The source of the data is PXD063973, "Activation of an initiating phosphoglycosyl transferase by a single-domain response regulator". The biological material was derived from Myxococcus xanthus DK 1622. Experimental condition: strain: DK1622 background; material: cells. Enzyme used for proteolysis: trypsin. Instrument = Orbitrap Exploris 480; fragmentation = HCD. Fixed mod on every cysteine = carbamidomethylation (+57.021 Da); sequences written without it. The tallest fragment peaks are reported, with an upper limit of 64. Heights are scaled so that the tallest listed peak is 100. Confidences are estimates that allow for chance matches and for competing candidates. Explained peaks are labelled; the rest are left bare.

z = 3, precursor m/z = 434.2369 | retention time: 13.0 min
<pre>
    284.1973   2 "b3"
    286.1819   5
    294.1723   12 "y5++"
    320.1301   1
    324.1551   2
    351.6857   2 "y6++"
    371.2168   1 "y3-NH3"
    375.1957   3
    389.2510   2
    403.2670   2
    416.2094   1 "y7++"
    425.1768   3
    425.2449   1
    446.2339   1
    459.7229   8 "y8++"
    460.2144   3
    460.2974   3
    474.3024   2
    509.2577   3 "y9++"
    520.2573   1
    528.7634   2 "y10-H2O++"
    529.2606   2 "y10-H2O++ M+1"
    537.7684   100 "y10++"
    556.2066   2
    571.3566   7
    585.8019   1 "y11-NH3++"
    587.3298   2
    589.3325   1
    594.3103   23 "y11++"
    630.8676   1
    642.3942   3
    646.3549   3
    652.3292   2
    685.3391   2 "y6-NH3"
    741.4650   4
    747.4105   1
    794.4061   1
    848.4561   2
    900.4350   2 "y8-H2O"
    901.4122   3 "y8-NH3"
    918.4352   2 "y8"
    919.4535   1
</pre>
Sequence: IIGVSEDAQGRR (99%)
Mods: none; Precursor mass error: -0.5 ppm; Intensity explained: 74%; Protein's organism: Myxococcus xanthus; Residues the ladder does not order: A8-R12
Looks chimeric with: AAAEKPPEPVVAPAAGKK (4+, m/z 433.50): y4 403.2670, y5 474.3024, y6 571.3566, y7 642.3942, y8 741.4650, b8 794.4061